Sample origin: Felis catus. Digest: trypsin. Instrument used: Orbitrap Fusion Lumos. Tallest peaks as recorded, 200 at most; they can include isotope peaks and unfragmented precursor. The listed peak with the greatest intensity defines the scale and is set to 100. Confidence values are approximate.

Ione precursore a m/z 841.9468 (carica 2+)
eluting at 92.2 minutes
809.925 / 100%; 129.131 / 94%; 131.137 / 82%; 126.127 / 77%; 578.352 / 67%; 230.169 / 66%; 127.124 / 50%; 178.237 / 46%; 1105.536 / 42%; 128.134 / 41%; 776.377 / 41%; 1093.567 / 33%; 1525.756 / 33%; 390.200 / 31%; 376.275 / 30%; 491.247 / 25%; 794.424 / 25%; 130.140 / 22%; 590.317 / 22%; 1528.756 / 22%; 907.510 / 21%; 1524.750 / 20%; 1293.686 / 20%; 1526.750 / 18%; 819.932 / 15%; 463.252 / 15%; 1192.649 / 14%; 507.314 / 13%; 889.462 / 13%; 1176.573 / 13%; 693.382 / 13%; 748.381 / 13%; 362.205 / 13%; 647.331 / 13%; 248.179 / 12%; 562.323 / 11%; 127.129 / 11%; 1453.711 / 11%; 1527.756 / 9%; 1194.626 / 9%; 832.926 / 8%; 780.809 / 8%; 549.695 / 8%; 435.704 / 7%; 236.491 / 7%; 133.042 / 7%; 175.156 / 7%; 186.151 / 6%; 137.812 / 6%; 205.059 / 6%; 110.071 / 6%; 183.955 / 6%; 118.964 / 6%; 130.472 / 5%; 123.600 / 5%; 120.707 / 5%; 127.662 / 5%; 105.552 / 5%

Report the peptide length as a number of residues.
Peptide length = 11 residues.

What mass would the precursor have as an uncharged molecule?
Multiplying (m/z − 1.00728) by 2 gives a neutral mass of 1681.879 Da.

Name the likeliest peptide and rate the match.
- [TMT6plex]-C[Carbamidomethyl]TVGEITDAMK[TMT6plex] (confident, 99%)

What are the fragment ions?
reporter ion 129.13, reporter ion 131.14, reporter ion 126.13, y3 578.35, whole tag 230.17, reporter ion 127.12, b8 1105.54, reporter ion 128.13, b5 776.38, y8 1093.57, b1 390.20, y1 376.28, b2 491.25, y5 794.42, reporter ion 130.14, b3 590.32, y6 907.51, y10 1293.69, a2 463.25, y9 1192.65, y2 507.31, b6 889.46, b9 1176.57, y4 693.38, a5 748.38, a1 362.21, b4 647.33, a3 562.32, reporter ion 127.13, imm(C(cam)) 133.04

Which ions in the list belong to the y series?
y1, y2, y3, y4, y5, y6, y8, y9 and y10.

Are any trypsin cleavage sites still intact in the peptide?
No missed sites.

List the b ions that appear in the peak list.
b1, b2, b3, b4, b5, b6, b8 and b9.